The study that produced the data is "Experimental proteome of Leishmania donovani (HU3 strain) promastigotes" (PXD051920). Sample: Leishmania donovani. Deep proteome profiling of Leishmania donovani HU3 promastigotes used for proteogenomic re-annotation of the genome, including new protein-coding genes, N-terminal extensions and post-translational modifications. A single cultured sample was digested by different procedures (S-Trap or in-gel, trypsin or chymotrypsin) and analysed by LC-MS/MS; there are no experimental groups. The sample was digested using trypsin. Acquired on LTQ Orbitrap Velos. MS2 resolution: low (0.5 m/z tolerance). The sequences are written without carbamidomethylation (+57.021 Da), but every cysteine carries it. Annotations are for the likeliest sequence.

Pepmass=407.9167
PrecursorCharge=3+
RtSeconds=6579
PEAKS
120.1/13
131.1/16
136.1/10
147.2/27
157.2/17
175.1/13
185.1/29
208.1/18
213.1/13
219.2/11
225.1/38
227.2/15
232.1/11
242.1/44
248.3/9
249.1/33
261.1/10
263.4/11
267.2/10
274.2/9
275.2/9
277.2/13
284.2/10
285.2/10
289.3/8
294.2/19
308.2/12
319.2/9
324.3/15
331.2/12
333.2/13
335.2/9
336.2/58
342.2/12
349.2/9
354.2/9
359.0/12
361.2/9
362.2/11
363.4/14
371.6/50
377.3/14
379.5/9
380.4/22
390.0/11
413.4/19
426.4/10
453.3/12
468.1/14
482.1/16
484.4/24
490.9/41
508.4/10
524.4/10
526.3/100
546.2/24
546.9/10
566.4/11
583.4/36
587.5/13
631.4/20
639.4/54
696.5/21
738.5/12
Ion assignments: 526.3 is y4; 639.4 is y5; 242.1 is b2; 490.9 is y8(2+); 583.4 is b5; 147.2 is y1; 484.4 is b4; 696.5 is b6; 413.4 is y3; 738.5 is y6; 284.2 is y2; 267.2 is y2-NH3; 426.4 is y7(2+); 354.2 is b3-NH3
Assignment: LQELVLLEHK
Match probability: 99%
PTMs: none; Molecular formula: C56H96N14O16; Precursor mass error: +12.6 ppm; Intensity explained: 35%; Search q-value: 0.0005; Neutral mass: 1220.728 Da